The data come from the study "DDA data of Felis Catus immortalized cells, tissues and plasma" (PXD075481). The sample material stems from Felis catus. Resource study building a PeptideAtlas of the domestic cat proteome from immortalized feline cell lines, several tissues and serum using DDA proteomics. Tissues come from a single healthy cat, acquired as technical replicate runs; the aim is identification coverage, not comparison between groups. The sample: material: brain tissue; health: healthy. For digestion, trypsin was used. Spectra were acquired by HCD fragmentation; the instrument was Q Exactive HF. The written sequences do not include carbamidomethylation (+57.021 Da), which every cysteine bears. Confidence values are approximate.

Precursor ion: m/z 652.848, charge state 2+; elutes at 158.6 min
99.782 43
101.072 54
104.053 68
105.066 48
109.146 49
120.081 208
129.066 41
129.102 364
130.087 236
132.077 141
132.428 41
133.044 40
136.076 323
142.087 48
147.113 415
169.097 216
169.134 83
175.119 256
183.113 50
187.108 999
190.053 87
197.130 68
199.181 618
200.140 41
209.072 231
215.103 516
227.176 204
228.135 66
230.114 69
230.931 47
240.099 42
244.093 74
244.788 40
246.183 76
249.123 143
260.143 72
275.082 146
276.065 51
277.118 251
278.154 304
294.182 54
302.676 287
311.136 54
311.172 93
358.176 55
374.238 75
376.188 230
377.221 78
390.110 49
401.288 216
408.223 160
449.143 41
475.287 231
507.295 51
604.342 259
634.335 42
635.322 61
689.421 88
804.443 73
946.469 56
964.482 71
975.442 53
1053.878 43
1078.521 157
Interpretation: ILNCDTITQVK
ID confidence: very high, 99%
Calculated mass: 1303.6806 Da
From protein: Sema domain-containing protein (PLXNA4, A0ABI7WJN8)
Position in protein: 1558-1568
Organism: Felis catus
Assigned peaks: [(147.113, "y1"), (246.183, "y2"), (374.238, "y3"), (475.287, "y4"), (689.421, "y6"), (804.443, "y7"), (964.482, "y8"), (1078.521, "y9"), (227.176, "b2"), (129.102, "y1-H2O"), (130.087, "y1-NH3"), (946.469, "y8-H2O"), (199.181, "a2"), (390.110, "internal NCD"), (101.072, "Q immonium"), (133.044, "C(cam) immonium")]